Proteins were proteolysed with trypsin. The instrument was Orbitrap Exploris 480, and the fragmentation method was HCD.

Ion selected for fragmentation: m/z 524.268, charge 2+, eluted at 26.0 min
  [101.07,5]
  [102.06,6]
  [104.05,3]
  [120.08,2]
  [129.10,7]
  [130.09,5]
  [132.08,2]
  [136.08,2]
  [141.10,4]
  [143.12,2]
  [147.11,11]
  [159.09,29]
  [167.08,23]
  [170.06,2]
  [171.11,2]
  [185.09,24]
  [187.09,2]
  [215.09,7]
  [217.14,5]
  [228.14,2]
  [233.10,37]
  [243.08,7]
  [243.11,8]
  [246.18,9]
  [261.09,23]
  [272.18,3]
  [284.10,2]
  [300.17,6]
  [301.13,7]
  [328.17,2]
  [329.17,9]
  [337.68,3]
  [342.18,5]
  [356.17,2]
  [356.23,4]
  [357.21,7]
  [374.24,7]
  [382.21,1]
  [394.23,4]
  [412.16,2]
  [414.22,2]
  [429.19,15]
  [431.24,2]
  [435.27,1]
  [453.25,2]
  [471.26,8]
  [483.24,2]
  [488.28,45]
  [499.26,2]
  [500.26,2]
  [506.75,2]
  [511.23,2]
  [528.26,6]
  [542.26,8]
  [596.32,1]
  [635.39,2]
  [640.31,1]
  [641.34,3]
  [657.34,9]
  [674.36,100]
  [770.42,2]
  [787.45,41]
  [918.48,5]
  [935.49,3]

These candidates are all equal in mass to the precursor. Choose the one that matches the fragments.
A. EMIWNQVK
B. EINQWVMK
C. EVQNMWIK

A. Matches among the b and y ions: 10 for A, 2 for B and 2 for C.

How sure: very strong, 99%
Peak labels: Q immonium 101.07, a(1) 102.06, M immonium 104.05, y(1)-H2O 129.10, y(1)-NH3 130.09, y(1) 147.11, W immonium 159.09, internal QV 228.14, a(2) 233.10, b(2)-H2O 243.08, internal NQ 243.11, y(2) 246.18, b(2) 261.09, internal IW-CO 272.18, internal IW 300.17, internal WN 301.13, y(5)-NH3^2+ 329.17, y(5)^2+ 337.68, internal NQV 342.18, b(3)-H2O 356.17, y(3)-H2O 356.23, y(3)-NH3 357.21, y(3) 374.24, y(6)^2+ 394.23, internal IWN 414.22, internal WNQ 429.19, y(4)-NH3 471.26, y(4) 488.28, internal WNQV 528.26, y(5)-NH3 657.34, y(5) 674.36, y(6)-NH3 770.42, y(6) 787.45, y(7) 918.48